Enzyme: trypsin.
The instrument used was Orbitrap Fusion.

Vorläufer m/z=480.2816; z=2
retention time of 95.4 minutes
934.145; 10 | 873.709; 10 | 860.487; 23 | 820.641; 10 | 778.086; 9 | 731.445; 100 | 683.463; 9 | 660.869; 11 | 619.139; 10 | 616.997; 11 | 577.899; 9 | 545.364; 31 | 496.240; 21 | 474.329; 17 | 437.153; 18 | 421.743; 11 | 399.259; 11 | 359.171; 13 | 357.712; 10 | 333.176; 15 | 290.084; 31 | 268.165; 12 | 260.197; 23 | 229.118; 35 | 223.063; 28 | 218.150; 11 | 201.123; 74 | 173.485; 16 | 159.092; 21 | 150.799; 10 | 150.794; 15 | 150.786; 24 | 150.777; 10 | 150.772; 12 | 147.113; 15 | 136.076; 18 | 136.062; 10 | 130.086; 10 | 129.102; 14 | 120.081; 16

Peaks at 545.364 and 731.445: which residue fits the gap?
It works out to 186.081, which fits tryptophan (W) (residue mass 186.079).

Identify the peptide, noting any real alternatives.
#1 VEWATLLK - very strong, 99%

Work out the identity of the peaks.
129.102 y1-H2O, 130.086 y1-NH3, 147.113 y1, 159.092 Imm-W, 201.123 a2, 229.118 b2, 260.197 y2, 357.712 y6-NH3^2, 359.171 int WAT, 399.259 int ATLL, 421.743 y7-H2O^2, 474.329 y4, 545.364 y5, 731.445 y6, 860.487 y7

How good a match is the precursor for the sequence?
theoretical_mz=480.2817; error=-0.1 ppm.